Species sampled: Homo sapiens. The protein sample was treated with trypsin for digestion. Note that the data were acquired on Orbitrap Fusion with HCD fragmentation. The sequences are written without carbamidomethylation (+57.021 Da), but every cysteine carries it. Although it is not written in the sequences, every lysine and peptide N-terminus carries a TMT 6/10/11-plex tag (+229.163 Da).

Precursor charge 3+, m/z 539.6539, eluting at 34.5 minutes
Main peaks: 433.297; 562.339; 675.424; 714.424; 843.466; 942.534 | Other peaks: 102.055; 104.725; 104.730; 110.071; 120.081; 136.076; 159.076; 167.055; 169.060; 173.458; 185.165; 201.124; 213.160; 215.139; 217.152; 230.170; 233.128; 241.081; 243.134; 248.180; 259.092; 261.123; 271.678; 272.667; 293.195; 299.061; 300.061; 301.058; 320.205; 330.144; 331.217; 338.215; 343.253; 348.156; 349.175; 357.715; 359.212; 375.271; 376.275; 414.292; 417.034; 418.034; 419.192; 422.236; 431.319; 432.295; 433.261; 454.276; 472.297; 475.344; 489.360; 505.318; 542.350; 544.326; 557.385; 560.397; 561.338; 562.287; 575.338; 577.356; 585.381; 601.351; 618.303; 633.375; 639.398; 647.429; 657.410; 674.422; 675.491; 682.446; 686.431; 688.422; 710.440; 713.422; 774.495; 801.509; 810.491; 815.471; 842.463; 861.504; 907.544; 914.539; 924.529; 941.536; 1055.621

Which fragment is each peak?
843.47 b5, 433.30 y2, 562.34 y3, 942.53 b6, 714.42 b4, 675.42 y4, 585.38 b3, 376.28 y1, 102.06 imm(E), 472.30 b2, 230.17 cleaved tag, 815.47 a5, 544.33 y3-18, 215.14 int LE-28, 243.13 int LE, 914.54 a6, 272.67 y3-18^2, 259.09 int EE, 185.17 int VL-28, 686.43 a4, 241.08 int EE-18, 1055.62 b7, 359.21 b1, 774.50 y5, 217.15 y2^2, 213.16 int VL, 331.22 a1, 557.39 a3, 924.53 b6-18, 338.22 y4^2, 657.41 y4-18

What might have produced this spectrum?
- ELLEEVLEGK	0.99

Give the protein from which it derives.
Cingulin (CGN, Q9P2M7), residues 474 to 483.

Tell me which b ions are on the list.
b1, b2, b3, b4, b5, b6 and b7.

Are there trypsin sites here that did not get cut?
None.